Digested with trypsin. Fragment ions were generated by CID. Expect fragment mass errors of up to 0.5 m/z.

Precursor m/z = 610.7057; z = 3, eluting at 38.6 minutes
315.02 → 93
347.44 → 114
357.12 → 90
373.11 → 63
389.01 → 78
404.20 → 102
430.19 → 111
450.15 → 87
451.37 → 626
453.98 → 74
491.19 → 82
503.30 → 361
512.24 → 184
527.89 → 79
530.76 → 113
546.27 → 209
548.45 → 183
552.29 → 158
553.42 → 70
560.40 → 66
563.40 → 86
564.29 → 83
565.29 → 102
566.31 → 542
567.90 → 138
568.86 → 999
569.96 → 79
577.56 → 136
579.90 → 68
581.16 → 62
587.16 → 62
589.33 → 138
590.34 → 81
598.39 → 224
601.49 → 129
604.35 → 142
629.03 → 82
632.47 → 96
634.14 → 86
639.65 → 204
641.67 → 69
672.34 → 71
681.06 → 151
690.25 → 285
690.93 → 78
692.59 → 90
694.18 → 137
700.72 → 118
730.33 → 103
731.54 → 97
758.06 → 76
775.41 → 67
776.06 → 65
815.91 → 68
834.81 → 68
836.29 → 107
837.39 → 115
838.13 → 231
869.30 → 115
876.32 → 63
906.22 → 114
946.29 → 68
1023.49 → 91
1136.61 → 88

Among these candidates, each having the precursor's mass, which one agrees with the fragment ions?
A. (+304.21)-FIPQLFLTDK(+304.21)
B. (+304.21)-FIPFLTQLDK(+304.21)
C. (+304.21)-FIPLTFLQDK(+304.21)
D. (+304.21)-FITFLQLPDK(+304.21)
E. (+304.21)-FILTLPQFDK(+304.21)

The peptide is (+304.21)-FIPLTFLQDK(+304.21) (C).

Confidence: very high, 99%
Fragment assignments:
* 451.37 = y1 +K(+304.21)
* 566.31 = y2 +D
* 694.18 = y3 +Q
* 404.20 = y4^2 +L
* 565.29 = b2 +(+304.21)-FI
* 775.41 = b4 +PL
* 1023.49 = b6 +TF
* 512.24 = b6^2
* 1136.61 = b7 +L
* 568.86 = b7^2
* 503.30 = b6-18^2
* 690.25 = y9^2 or b9^2